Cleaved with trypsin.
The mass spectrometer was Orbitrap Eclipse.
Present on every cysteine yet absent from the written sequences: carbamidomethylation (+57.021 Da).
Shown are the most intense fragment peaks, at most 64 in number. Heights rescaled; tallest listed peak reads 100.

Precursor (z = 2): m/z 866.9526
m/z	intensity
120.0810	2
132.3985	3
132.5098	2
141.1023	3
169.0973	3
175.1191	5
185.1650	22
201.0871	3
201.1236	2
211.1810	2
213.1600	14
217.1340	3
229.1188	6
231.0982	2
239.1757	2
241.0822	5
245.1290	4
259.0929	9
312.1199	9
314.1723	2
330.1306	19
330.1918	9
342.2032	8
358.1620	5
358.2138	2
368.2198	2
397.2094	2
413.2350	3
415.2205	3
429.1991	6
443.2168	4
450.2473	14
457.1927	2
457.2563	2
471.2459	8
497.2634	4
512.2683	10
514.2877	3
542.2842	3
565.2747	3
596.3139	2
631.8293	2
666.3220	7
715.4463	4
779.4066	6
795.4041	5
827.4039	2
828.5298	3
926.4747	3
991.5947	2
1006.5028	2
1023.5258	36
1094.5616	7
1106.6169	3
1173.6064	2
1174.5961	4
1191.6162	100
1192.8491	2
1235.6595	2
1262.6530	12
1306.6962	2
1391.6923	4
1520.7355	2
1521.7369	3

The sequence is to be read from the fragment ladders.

Neutral mass 1731.891 Da (precursor m/z 866.9526, 2+).

y series (read from the C-terminus; start 19.018, water plus a proton):
y1 175.1191: +156.1013 = R
y3 450.2473: +275.1282 = a gap consistent with F + Q, or K + M(+15.99)
y4 565.2747: +115.0274 = D
y5 666.3220: +101.0473 = T
y6 779.4066: +113.0846 = L/I
y7 926.4747: +147.0681 = F
y8 1023.5258: +97.0511 = P
y9 1094.5616: +71.0358 = A
y10 1191.6162: +97.0546 = P
y11 1262.6530: +71.0368 = A
y12 1391.6923: +129.0393 = E
y13 1520.7355: +129.0432 = E
From the final y ion to the whole peptide (MH+): 212.16 = a gap consistent with L/I + V

b series read N-terminus first; origin at a proton (1.007):
b2 213.1600: +212.1527 = a gap consistent with L/I + V
b3 342.2032: +129.0432 = E
b4 471.2459: +129.0427 = E
b5 542.2842: +71.0383 = A

Result: [gap 212.1527]EEAPAPFLTD[gap 275.1282]R, incomplete where a mass is shown. L is written for L/I.

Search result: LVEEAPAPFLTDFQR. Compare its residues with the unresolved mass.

212.1527 = LV (calculated 212.152)
275.1282 = FQ (calculated 275.127)
Peptide mass: 1731.883 Da (calculated).

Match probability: 99%
Assignments:
Imm-F 120.0810
int AP-CO 141.1023
int AP 169.0973
y1+ 175.1191
a2+ 185.1650
int EA 201.0871
int VE-CO 201.1236
b2+ 213.1600
int PF-CO 217.1340
int VE 229.1188
int EE-CO 231.0982
int EE-H2O 241.0822
int PF 245.1290
int EE 259.0929
int EEA-H2O 312.1199
int EEA 330.1306
b3+ 342.2032
int VEE 358.1620
int PFL 358.2138
int VEEA 429.1991
y3+ 450.2473
b4+ 471.2459
y8++ 512.2683
a5+ 514.2877
b5+ 542.2842
y4+ 565.2747
y10++ 596.3139
y11++ 631.8293
y5+ 666.3220
y6+ 779.4066
y7+ 926.4747
y8-NH3+ 1006.5028
y8+ 1023.5258
y9+ 1094.5616
y10-H2O+ 1173.6064
y10-NH3+ 1174.5961
y10+ 1191.6162
y11+ 1262.6530
y12+ 1391.6923
y13+ 1520.7355
y13+ M+1 1521.7369